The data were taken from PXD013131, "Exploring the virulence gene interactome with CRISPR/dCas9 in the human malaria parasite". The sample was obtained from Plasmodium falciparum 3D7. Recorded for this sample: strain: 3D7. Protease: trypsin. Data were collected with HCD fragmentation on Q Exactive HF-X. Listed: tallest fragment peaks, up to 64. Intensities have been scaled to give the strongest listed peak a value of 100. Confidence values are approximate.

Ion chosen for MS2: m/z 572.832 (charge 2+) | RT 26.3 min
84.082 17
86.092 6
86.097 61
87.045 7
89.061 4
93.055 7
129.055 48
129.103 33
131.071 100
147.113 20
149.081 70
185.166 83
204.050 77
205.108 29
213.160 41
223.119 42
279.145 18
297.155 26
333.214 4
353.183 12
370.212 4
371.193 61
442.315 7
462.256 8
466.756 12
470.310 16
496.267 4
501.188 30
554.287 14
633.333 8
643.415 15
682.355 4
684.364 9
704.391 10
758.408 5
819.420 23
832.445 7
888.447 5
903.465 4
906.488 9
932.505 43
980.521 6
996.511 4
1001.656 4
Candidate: VIIDNKESVK, 99%
Modifications: none | Chemical formula: C50H89N13O17 | Monoisotopic mass: 1143.6499 Da | Explained intensity: 35% | Bond coverage: 6 of 9 | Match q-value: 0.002 | Measured neutral mass: 1143.649 Da
Assignments:
  147.113 y1
  333.214 y3
  462.256 y4
  704.391 y6
  819.420 y7
  932.505 y8
  466.756 y8++
  213.160 b2
  129.103 y1-H2O
  185.166 a2
  84.082 imm. K-NH3
  86.097 imm. L/I